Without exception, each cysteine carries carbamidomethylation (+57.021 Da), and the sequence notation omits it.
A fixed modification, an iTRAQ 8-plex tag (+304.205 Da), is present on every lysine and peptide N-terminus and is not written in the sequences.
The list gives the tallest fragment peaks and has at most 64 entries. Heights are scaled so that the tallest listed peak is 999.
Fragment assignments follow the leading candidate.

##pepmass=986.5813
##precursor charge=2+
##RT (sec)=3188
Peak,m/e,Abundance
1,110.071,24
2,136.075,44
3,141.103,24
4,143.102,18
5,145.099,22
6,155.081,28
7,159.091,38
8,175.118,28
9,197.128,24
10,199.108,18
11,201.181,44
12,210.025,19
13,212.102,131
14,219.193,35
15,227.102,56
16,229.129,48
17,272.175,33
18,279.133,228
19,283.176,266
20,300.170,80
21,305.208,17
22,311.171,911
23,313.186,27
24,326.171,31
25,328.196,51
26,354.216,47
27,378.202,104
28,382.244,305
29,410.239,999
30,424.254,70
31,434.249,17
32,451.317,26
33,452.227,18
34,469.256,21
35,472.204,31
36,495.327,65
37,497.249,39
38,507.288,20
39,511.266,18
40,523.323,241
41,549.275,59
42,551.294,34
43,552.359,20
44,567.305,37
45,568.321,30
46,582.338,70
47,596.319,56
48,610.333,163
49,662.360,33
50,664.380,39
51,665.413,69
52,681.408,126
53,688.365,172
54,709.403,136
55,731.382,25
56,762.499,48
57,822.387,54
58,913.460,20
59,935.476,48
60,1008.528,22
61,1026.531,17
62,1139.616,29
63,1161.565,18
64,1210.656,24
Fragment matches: 451.317 y1 +K | 552.359 y2 +T | 762.499 y4 +PL | 567.305 b2 +FD | 913.460 b6 | 1026.531 b7 +L | 1139.616 b8 +L | 1210.656 b9 +A | 1008.528 b7-H2O | 305.208 cleaved tag
Candidate sequences:
1. FDSTASLLAPLTK: 0.90
Modified residues: only the fixed ones | Molecular formula: C76[13C]14H150N20[15N]2O26 | Explained intensity: 5% | Stretches of unproven order: F1-D2, S3-S6, P10-L11

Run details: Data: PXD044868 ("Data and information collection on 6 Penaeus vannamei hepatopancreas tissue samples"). Sample species: Penaeus vannamei. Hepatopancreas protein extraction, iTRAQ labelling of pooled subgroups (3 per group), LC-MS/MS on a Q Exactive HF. The sample: material: hepatopancreas; treatment: white spot syndrome virus infection; time: 12 h post infection. Protein digestion was performed with trypsin. The measurements were made on Q Exactive HF.